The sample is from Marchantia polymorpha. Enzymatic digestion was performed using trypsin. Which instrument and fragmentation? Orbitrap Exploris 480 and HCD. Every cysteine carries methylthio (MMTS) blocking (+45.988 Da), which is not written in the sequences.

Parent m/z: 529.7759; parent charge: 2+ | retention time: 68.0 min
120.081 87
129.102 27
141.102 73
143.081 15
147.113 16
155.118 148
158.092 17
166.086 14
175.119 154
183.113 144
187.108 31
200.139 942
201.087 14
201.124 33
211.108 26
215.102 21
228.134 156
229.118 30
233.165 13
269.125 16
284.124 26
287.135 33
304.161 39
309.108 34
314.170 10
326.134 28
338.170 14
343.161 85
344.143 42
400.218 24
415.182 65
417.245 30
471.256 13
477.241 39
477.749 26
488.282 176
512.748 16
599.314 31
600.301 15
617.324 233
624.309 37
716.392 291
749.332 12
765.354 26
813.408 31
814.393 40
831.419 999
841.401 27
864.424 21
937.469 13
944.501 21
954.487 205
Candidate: NIDVEALER
Conf.: almost certain
PTMs: none
Calculated monoisotopic mass: 1057.5404 Da
Explained intensity: 78%
Backbone bonds with an ion: 8 of 8
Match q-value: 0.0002
Fragment assignments:
120.081 87 ?
129.102 27 ?
141.102 73 ?
143.081 15 ?
147.113 16 ?
155.118 148 ?
158.092 17 y1-NH3
166.086 14 ?
175.119 154 y1
183.113 144 ?
187.108 31 internal DV-CO
200.139 942 a2
201.087 14 internal EA
201.124 33 internal ID-CO
211.108 26 b2-NH3
215.102 21 internal DV
228.134 156 b2
229.118 30 internal ID
233.165 13 ?
269.125 16 ?
284.124 26 ?
287.135 33 y2-NH3
304.161 39 y2
309.108 34 ?
314.170 10 internal EAL
326.134 28 b3-NH3
338.170 14 ?
343.161 85 b3
344.143 42 internal DVE
400.218 24 y3-NH3
415.182 65 internal DVEA
417.245 30 y3
471.256 13 y4-NH3
477.241 39 ?
477.749 26 ?
488.282 176 y4
512.748 16 ?
599.314 31 y5-H2O
600.301 15 y5-NH3
617.324 233 y5
624.309 37 ?
716.392 291 y6
749.332 12 ?
765.354 26 ?
813.408 31 y7-H2O
814.393 40 y7-NH3
831.419 999 y7
841.401 27 ?
864.424 21 ?
937.469 13 ?
944.501 21 y8
954.487 205 ?